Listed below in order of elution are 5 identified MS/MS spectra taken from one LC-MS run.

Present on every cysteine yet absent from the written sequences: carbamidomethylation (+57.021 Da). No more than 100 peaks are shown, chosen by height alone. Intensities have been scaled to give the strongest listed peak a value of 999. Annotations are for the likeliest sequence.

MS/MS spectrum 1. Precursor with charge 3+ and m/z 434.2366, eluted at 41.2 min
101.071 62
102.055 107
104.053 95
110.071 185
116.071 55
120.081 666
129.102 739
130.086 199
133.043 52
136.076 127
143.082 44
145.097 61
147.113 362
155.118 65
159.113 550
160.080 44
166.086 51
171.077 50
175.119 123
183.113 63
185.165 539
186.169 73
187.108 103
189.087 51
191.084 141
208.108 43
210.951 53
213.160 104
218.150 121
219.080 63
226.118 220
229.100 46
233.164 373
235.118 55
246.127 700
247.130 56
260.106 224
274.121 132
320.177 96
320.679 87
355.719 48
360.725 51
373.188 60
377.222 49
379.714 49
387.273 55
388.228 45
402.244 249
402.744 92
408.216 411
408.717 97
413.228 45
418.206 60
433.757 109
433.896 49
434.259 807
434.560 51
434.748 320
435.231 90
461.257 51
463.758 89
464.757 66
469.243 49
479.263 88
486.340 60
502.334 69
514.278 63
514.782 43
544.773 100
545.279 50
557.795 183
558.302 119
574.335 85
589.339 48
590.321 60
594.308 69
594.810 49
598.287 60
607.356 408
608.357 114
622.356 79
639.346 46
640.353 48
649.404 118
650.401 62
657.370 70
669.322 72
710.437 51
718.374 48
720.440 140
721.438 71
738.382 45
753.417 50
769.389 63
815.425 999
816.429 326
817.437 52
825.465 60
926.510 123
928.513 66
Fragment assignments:
imm(H) 110.07
a2 159.11
y1 175.12
b2 187.11
y6²⁺ 355.72
y3 387.27
y7²⁺ 413.23
y8²⁺ 463.76
y4 486.34
y9²⁺ 514.28
y9²⁺ iso1 514.78
y10²⁺ 557.80
y10²⁺ iso1 558.30
y6 710.44
y7 825.47
y8 926.51
Peptide: SVSTTDSHVVLR
Reliability: 90%
Theoretical neutral mass: 1299.6783 Da
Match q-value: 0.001
Residues whose order the peaks leave open: S1-V2, S7-H8, V10-L11
Apparently also in the isolation window: IVCIPQDKEAK, 3+, precursor 434.24. Ions: y1 147.11, b2 213.16, y2 218.15, b3 373.19, y6 718.37, y7 815.43, y8 928.51

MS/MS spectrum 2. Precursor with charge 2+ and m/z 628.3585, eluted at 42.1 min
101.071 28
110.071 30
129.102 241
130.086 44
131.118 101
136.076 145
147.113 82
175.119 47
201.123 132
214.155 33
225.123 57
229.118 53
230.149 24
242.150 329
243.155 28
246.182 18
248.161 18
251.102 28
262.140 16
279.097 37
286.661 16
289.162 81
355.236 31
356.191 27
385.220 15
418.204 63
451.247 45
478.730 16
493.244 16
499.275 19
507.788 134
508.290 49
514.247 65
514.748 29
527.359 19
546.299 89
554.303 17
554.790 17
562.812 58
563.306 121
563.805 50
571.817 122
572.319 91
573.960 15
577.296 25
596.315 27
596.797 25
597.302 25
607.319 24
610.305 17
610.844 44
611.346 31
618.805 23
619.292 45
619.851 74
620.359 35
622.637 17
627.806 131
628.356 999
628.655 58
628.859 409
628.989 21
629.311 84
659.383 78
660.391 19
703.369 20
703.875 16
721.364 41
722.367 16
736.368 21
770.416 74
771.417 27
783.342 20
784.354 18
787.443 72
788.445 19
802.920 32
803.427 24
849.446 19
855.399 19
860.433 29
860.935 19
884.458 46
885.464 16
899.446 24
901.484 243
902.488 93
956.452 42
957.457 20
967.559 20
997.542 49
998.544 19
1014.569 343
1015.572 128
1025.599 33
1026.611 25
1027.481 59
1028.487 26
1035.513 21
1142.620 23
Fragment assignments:
imm(Q) 101.07
y1 175.12
a2 214.16
b2-NH3 225.12
b2 242.15
b2 iso1 243.16
y2 289.16
b3 355.24
internal QIN 356.19
y6-H2O²⁺ 385.22
y3 418.20
y7²⁺ 451.25
y8-NH3²⁺ 499.28
y8²⁺ 507.79
y8²⁺ iso1 508.29
y4 546.30
y9-H2O²⁺ 562.81
y9-NH3²⁺ 563.31
y9-NH3²⁺ iso1 563.81
y9²⁺ 571.82
y9²⁺ iso1 572.32
p-NH3²⁺ 619.85
p²⁺ 628.36
p²⁺ iso1 628.86
y5 659.38
y5 iso1 660.39
y6-NH3 770.42
y6-NH3 iso1 771.42
y6 787.44
y6 iso1 788.45
y7-NH3 884.46
y7-NH3 iso1 885.46
y7 901.48
y7 iso1 902.49
b8 967.56
y8-NH3 997.54
y8-NH3 iso1 998.54
y8 1014.57
y8 iso1 1015.57
y9 1142.62
Peptide: IQINQLKENR
Reliability: 99%
Theoretical neutral mass: 1254.7044 Da
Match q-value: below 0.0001
Residues whose order the peaks leave open: none

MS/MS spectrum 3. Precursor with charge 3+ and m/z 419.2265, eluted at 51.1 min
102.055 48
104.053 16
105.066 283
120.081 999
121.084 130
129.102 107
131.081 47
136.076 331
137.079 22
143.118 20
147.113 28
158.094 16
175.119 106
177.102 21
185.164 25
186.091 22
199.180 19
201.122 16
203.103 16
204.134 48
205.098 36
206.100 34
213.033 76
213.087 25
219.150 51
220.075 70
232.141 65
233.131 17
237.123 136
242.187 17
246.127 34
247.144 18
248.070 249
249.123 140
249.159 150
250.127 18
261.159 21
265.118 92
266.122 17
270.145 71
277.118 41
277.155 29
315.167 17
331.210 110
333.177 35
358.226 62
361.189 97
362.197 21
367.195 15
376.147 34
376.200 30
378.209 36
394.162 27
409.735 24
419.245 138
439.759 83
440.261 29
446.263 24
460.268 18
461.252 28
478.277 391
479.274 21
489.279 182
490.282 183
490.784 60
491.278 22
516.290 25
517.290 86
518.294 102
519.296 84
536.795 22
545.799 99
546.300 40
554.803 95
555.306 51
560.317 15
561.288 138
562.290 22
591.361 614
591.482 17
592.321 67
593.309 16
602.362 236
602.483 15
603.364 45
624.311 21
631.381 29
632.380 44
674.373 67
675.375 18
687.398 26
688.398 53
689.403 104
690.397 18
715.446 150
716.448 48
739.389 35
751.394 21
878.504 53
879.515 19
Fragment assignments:
imm(E) 102.06
imm(F) 120.08
imm(F) iso1 121.08
imm(Y) 136.08
imm(Y) iso1 137.08
y1-NH3 158.09
y1 175.12
a2 249.12
a2 iso1 250.13
b2 277.12
internal KGE 315.17
y6²⁺ 358.23
internal ETY-H2O 376.15
internal ETY 394.16
y7²⁺ 439.76
y7²⁺ iso1 440.26
y4 489.28
y8²⁺ 490.28
y8²⁺ iso1 490.78
y9-H2O²⁺ 545.80
y9-H2O²⁺ iso1 546.30
y9²⁺ 554.80
y9²⁺ iso1 555.31
y5 602.36
y5 iso1 603.36
y6 715.45
y6 iso1 716.45
y7 878.50
y7 iso1 879.52
Peptide: FETYIIKGER
Reliability: 98%
Theoretical neutral mass: 1254.6608 Da
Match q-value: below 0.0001
Residues whose order the peaks leave open: K7-E9
Apparently also in the isolation window: SCLFVGR, 2+, precursor 419.72. Ions: y2 232.14, b2 248.07, y3 331.21, y4 478.28, y5 591.36, y6 751.39

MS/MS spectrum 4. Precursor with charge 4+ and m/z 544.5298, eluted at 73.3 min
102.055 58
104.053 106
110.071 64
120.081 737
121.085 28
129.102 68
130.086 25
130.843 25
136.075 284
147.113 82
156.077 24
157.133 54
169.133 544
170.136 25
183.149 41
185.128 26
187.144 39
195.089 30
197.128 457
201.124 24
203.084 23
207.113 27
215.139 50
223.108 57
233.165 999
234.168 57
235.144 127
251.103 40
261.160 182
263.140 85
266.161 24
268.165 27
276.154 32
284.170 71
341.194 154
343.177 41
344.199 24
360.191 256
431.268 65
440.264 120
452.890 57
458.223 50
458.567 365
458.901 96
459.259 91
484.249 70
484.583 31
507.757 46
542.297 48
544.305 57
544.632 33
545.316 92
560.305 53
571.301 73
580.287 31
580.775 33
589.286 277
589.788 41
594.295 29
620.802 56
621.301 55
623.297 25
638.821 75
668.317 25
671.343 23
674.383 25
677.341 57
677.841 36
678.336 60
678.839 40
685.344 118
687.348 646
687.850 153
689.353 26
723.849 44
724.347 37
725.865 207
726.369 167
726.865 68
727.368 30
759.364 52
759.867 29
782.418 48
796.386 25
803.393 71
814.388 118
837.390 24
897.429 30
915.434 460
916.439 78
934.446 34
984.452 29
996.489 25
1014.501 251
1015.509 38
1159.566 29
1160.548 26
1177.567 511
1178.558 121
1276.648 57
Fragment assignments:
imm(E) 102.06
imm(H) 110.07
imm(F) 120.08
imm(F) iso1 121.09
y1-H2O 129.10
y1-NH3 130.09
imm(Y) 136.08
y1 147.11
a2 223.11
b2 251.10
y2-H2O 266.16
y2 284.17
y14³⁺ 484.25
y14³⁺ iso1 484.58
b5-H2O 594.30
y12²⁺ 620.80
y12²⁺ iso1 621.30
y19³⁺ 671.34
y13²⁺ 677.34
y13²⁺ iso1 677.84
y13²⁺ iso2 678.34
y13²⁺ iso3 678.84
y14²⁺ 725.87
y14²⁺ iso1 726.37
y14²⁺ iso2 726.87
y14²⁺ iso3 727.37
b15²⁺ 782.42
y9 984.45
Peptide: YSFTLLPLGAKDDAAEQAHK
Reliability: 90%
Theoretical neutral mass: 2174.1008 Da
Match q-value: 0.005
Residues whose order the peaks leave open: F3-L6, G9-K11, D12-A15, E16-A18
Apparently also in the isolation window: FIPVYVTENMVGHK, 3+, precursor 545.28. Ions: b2 261.16, y3 341.19, y4 440.26, y5 571.30, y6 685.34, y7 814.39, y8 915.43, y9 1014.50, y10 1177.57

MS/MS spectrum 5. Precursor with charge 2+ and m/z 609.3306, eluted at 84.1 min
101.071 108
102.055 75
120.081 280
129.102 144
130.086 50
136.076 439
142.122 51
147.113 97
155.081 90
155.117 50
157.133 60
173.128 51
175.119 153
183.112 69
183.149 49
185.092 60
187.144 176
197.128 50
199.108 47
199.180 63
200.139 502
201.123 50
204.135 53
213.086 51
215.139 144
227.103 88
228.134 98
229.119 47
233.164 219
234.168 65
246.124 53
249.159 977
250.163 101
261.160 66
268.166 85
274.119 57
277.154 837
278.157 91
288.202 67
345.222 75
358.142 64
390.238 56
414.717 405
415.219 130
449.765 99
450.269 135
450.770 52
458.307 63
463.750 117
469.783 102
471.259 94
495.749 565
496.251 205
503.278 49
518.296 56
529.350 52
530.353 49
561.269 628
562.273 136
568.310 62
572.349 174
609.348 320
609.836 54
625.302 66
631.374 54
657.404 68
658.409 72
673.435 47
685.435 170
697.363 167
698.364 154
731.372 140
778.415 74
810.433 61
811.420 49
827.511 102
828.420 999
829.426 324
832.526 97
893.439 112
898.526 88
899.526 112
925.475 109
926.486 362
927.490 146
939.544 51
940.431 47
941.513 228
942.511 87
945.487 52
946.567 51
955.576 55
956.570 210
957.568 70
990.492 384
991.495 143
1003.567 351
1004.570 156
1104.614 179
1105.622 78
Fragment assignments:
imm(E) 102.06
y1-H2O 129.10
y1-NH3 130.09
imm(Y) 136.08
y1 147.11
y2 204.14
a2 249.16
a2 iso1 250.16
internal LPG 268.17
b2 277.15
b2 iso1 278.16
internal PME 358.14
b3 390.24
y8²⁺ 414.72
y8²⁺ iso1 415.22
y9²⁺ 471.26
y5 561.27
y5 iso1 562.27
internal PGIPME 625.30
y7 731.37
y8 828.42
y8 iso1 829.43
y9 941.51
y9 iso1 942.51
Peptide: YILPGIPMEGK
Reliability: 90%
Theoretical neutral mass: 1216.6526 Da
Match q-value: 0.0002
Residues whose order the peaks leave open: Y1-I2, G5-I6, P7-E9
Apparently also in the isolation window: NLPDM[+15.9949]LTELR, 2+, precursor 609.31. Ions: y1 175.12, b2 228.13, y2 288.20, y4 518.30, y5 631.37, y6 778.42, y7 893.44, y8 990.49

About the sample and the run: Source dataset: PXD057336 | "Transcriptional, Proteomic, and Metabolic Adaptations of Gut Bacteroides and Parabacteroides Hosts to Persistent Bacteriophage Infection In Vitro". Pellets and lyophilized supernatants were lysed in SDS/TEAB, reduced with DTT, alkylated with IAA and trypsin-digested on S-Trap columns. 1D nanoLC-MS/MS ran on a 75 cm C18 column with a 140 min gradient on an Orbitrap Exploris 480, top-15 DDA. For digestion, trypsin was used. The spectra come from Orbitrap Exploris 480, and fragmentation was by HCD.